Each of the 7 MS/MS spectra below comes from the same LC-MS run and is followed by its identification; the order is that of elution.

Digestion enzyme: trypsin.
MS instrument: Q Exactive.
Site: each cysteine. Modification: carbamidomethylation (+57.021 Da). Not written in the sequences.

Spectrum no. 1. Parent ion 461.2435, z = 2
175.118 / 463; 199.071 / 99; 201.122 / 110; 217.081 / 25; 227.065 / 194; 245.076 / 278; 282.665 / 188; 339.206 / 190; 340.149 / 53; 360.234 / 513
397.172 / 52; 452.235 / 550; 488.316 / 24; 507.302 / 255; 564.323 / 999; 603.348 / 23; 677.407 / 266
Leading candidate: EDLGFGKR, 0.95
Molecular formula: C40H64N12O13
Backbone bonds with an ion: 5 of 7
Neutral mass: 920.472 Da
Assignments: 564.323 = y5 | 452.235 = parent-H2O²⁺ | 360.234 = y3 | 175.118 = y1 | 245.076 = b2 | 677.407 = y6 | 507.302 = y4 | 227.065 = b2-H2O | 339.206 = y6²⁺ | 282.665 = y5²⁺ | 340.149 = b3-H2O | 397.172 = b4-H2O | 217.081 = a2

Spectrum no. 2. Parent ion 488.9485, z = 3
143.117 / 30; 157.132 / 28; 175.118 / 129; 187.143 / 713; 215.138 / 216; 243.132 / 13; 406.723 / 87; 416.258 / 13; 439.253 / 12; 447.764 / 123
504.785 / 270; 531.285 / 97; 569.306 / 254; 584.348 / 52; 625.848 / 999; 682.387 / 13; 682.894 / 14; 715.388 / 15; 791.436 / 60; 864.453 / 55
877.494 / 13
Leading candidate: TLLENPGRPAQLR, 0.99
Molecular formula: C63H109N21O19
Backbone bonds with an ion: 8 of 12
Neutral mass: 1463.824 Da
Assignments: 625.848 = y11²⁺ | 187.143 = a2 | 504.785 = y9²⁺ | 569.306 = y10²⁺ | 215.138 = b2 | 175.118 = y1 | 447.764 = y8²⁺ | 864.453 = b8-NH3 | 584.348 = y5 | 682.894 = y12²⁺ isotope | 416.258 = y3 | 682.387 = y12²⁺ | 243.132 = internal LE | 877.494 = y8-NH3 | 439.253 = b4-H2O

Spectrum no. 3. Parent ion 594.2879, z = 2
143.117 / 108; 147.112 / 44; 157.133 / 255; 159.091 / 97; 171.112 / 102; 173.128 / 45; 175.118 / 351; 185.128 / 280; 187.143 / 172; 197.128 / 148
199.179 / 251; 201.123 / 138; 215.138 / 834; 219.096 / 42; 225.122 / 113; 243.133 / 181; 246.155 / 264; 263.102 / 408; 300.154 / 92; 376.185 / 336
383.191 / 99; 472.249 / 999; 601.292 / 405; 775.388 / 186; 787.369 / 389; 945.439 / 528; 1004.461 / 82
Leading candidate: ELGTWEPEAR, 0.99
Molecular formula: C52H78N14O18
Backbone bonds with an ion: 7 of 9
Neutral mass: 1186.561 Da
Assignments: 472.249 = y4 | 215.138 = a2 | 945.439 = y8 | 601.292 = y5 | 787.369 = y6 | 175.118 = y1 | 246.155 = y2 | 243.133 = b2 | 225.122 = b2-H2O | 143.117 = internal LG-CO | 171.112 = internal LG | 383.191 = b4-H2O | 159.091 = immonium W | 300.154 = b3

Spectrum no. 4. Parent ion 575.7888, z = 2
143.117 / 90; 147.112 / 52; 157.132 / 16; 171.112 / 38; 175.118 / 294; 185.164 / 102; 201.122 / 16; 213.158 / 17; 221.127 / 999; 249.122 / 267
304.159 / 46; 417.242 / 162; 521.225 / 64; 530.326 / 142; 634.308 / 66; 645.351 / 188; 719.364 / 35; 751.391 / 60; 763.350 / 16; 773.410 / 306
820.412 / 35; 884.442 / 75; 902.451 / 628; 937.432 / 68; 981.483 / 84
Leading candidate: TFEQDIIER, 0.99
Molecular formula: C50H79N13O18
Backbone bonds with an ion: 7 of 8
Neutral mass: 1149.563 Da
Assignments: 221.127 = a2 | 902.451 = y7 | 773.410 = y6 | 175.118 = y1 | 249.122 = b2 | 645.351 = y5 | 417.242 = y3 | 530.326 = y4 | 884.442 = y7-H2O | 304.159 = y2

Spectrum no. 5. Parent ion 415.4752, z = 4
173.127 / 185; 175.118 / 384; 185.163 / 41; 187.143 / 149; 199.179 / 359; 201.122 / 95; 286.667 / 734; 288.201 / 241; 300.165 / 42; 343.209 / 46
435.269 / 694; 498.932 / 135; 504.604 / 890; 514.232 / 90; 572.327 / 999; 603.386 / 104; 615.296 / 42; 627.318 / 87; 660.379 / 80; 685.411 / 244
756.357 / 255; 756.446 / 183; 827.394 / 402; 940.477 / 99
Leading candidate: FGGRENLEAIHFLR, 0.98
Molecular formula: C75H115N23O20
Backbone bonds with an ion: 7 of 13
Neutral mass: 1657.872 Da
Assignments: 572.327 = y4 | 504.604 = y13³⁺ | 286.667 = y4²⁺ | 435.269 = y3 | 175.118 = y1 | 685.411 = y5 | 288.201 = y2 | 756.446 = y6 | 343.209 = y5²⁺

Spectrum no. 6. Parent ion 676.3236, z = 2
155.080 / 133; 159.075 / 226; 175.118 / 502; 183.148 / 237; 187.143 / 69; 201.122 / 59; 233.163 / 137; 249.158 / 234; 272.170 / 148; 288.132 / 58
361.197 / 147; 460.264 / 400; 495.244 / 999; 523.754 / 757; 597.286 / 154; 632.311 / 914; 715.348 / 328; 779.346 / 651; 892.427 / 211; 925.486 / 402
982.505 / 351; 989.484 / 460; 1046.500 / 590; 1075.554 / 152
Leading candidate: TGFGPLM[Oxidation]GDVWR, 0.90
Molecular formula: C61H90N16O17S
Backbone bonds with an ion: 9 of 11
Neutral mass: 1350.633 Da
Assignments: 495.244 = y8²⁺ | 632.311 = y5 | 523.754 = y9²⁺ | 779.346 = y6 | 1046.500 = y9 | 175.118 = y1 | 989.484 = y8 | 925.486 = y8-CH4SO | 460.264 = y3 | 982.505 = y9-CH4SO | 715.348 = y6-CH4SO | 159.075 = b2 | 892.427 = y7 | 597.286 = y10²⁺ | 361.197 = y2 | 155.080 = internal GP | 288.132 = b3-H2O

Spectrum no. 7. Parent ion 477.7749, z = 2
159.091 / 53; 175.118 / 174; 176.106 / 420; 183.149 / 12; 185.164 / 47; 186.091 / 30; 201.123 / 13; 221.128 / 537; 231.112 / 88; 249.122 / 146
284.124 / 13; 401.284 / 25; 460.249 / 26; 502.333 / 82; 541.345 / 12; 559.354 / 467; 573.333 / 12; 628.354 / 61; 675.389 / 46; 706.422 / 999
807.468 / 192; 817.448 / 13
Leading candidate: FTFGTLLR, 0.99
Molecular formula: C46H71N11O11
Backbone bonds with an ion: 6 of 7
Neutral mass: 953.535 Da
Assignments: 706.422 = y6 | 221.128 = a2 | 559.354 = y5 | 807.468 = y7 | 175.118 = y1 | 249.122 = b2 | 231.112 = b2-H2O | 502.333 = y4 | 401.284 = y3 | 541.345 = y5-H2O